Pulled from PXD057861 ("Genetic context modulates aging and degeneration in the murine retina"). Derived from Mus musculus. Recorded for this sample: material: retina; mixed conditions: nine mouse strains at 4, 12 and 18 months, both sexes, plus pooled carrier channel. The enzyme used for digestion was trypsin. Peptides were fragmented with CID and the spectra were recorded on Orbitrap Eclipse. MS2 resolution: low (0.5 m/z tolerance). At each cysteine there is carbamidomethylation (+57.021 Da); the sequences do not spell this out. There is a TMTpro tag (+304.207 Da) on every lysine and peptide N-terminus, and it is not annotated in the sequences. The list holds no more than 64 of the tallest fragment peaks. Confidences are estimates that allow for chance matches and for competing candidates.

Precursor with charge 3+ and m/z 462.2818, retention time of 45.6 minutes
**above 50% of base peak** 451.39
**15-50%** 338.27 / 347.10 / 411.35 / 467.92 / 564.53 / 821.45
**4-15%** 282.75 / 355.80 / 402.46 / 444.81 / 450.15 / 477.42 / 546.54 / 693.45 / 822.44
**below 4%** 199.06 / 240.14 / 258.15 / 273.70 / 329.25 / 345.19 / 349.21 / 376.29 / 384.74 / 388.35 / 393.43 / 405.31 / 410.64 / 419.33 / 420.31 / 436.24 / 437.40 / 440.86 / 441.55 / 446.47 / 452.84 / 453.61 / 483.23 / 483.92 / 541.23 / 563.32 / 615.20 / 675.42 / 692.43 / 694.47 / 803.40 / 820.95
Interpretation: STAQLEK
Probability correct: 30%
Other contenders: STAEQLK, 30%
Neutral mass: 1383.824 Da
Peak labels for the first candidate: b3^2 at 282.75, b4^2 at 347.10, y4-H2O^2 at 402.46, y4^2 at 411.35, y1 at 451.39, b6^2 at 467.92, b3 at 564.53, y3 at 693.45, y3 13C at 694.47, y4 at 821.45, y4 13C at 822.44